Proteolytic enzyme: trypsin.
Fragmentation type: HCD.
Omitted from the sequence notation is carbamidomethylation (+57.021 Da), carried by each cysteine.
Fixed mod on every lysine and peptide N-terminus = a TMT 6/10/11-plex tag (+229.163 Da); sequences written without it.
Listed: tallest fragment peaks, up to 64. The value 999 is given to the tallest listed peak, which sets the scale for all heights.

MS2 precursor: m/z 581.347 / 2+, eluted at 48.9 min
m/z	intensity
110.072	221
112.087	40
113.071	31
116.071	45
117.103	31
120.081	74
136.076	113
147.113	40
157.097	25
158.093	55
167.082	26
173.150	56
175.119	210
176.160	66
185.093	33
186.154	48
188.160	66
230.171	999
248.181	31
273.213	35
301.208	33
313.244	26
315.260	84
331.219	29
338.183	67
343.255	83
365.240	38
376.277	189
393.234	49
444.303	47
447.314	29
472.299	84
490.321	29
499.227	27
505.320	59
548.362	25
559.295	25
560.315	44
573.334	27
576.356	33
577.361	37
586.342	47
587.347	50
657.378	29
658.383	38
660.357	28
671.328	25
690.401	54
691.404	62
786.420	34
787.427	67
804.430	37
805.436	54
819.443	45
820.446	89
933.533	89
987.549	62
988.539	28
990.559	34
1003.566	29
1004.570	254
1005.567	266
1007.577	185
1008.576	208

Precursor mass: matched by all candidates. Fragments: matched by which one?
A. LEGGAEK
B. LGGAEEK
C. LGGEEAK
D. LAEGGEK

A, that is, LEGGAEK. How many b and y ions does each candidate match? 10 for A, 6 for B, 7 for C and 6 for D.

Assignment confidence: high
Fragment assignments:
- 230.171: tag ion
- 315.260: a1
- 343.255: b1
- 376.277: y1
- 444.303: a2
- 472.299: b2
- 505.320: y2
- 576.356: y3
- 586.342: b4
- 657.378: b5
- 690.401: y5
- 786.420: b6
- 819.443: y6